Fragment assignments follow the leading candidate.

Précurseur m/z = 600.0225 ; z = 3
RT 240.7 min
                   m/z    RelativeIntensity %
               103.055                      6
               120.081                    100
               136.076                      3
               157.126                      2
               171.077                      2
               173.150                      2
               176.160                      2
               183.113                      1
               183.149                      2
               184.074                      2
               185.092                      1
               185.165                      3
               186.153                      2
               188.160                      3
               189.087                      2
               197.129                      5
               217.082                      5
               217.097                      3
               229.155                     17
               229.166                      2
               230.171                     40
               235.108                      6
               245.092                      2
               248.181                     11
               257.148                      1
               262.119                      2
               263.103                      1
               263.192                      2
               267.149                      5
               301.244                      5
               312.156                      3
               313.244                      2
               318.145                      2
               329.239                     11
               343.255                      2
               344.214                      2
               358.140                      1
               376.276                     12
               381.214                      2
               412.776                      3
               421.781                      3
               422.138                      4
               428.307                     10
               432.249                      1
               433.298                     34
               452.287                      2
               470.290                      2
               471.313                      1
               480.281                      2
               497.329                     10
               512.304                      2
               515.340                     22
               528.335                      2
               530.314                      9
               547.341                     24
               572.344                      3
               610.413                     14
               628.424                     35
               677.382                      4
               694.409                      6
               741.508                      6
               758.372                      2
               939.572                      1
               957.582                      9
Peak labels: 120.081 immonium F | 230.171 cleaved tag | 628.424 b4 | 433.298 y2 | 547.341 y3 | 515.340 b3 | 610.413 b4-H2O | 376.276 y1 | 329.239 b1 | 428.307 b2 | 497.329 b3-H2O | 530.314 y3-NH3 | 957.582 b7 | 741.508 b5 | 235.108 DF-CO internal | 694.409 y4 | 301.244 a1 | 217.082 TD internal | 677.382 y4-NH3 | 262.119 FN internal | 189.087 TD-CO internal | 939.572 b7-H2O | 263.103 DF internal
First choice: [+229.1629]-VVSLLTDFFNGK[+229.1629] (prob. 0.99)
Formula: C79[13C]8H138N16[15N]2O22
Explained intensity: 76%
Precursor neutral mass: 1797.046 Da

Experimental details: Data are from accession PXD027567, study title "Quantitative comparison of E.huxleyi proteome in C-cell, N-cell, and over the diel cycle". Material from Emiliania huxleyi was analysed. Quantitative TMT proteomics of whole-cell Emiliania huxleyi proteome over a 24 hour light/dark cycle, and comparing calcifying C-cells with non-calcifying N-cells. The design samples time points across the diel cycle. Protein cleavage by trypsin. Instrument: Q Exactive HF; fragmentation: HCD.